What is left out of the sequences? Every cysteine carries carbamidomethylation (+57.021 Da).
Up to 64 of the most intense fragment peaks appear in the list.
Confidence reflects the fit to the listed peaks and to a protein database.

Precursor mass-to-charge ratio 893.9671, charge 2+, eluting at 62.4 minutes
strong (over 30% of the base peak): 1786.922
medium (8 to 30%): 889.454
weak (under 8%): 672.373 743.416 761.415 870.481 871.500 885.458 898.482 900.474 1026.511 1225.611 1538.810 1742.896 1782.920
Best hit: TFLSLQAHPGSLCSLR (prob. 90%)
Mods: only the fixed ones
Chemical formula: C78H127N23O23S
Calculated mass: 1785.9196 Da
Bonds covered: 4 of 15
Precursor neutral mass: 1785.920 Da
Residues the ladder does not order: T1-F2, L3-L5, Q6-A7, P9-R16
Marked peaks: b6-H2O+ 672.373, b7-H2O+ 743.416, b7+ 761.415, a8+ 870.481, parent-NH3++ 885.458, y8+ 889.454, b8+ 898.482, y9+ 1026.511, y11+ 1225.611, y14+ 1538.810, parent+ 1786.922

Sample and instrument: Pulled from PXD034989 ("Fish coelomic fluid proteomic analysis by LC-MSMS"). The digest was prepared with trypsin. Spectra were acquired on timsTOF Pro.